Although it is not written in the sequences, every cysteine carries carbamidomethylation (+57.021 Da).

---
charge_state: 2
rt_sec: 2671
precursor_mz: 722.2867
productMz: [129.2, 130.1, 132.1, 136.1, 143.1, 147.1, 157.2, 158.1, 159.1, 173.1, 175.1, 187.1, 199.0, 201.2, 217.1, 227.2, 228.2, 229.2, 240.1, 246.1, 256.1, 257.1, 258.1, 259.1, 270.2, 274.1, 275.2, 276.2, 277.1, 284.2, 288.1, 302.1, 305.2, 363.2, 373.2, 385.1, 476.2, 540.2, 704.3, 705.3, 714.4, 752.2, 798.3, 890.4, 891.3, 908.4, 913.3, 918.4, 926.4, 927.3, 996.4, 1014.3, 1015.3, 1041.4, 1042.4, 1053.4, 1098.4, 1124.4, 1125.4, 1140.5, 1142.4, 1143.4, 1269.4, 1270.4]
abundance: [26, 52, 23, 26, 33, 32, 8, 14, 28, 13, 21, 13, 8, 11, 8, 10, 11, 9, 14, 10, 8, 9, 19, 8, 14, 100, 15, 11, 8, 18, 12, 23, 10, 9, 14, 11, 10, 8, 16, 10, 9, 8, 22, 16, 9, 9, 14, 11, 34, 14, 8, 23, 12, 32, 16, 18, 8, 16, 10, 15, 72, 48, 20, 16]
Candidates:
1. DWTDTNYYSEK + a sodium ion in place of a proton (+21.982 Da) (site open) (90%)
Source protein: Tetraspanin-6 (TSPAN6, O43657)
Residues: 161-171
Protein's organism: Homo sapiens
Precursor neutral mass: 1442.559 Da
Assignments: 129.2 y1-H2O | 130.1 y1-NH3 | 136.1 imm(Y) | 147.1 y1 | 159.1 imm(W) | 258.1 y2-H2O | 274.1 a2 | 284.2 b2-H2O | 302.1 b2 | 363.2 y3 | 385.1 b3-H2O | 540.2 b4 | 918.4 b7 | 1041.4 y8 | 1042.4 y8 M+1 | 1124.4 y9-H2O | 1125.4 y9-H2O M+1 | 1142.4 y9 | 1143.4 y9 M+1

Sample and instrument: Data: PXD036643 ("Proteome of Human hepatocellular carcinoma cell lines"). The origin of the sample is Homo sapiens. Conditions of this sample: run type: fraction series; strain: HCCLM3; material: cultured cells; health: hepatocellular carcinoma; medium: DMEM with 10% fetal bovine serum; extract: whole-cell lysate tryptic peptides, high-pH reversed-phase fractionated; fraction: 1. Digest: trypsin. Measured on Q Exactive HF (HCD). Fragment tolerance: 0.5 m/z.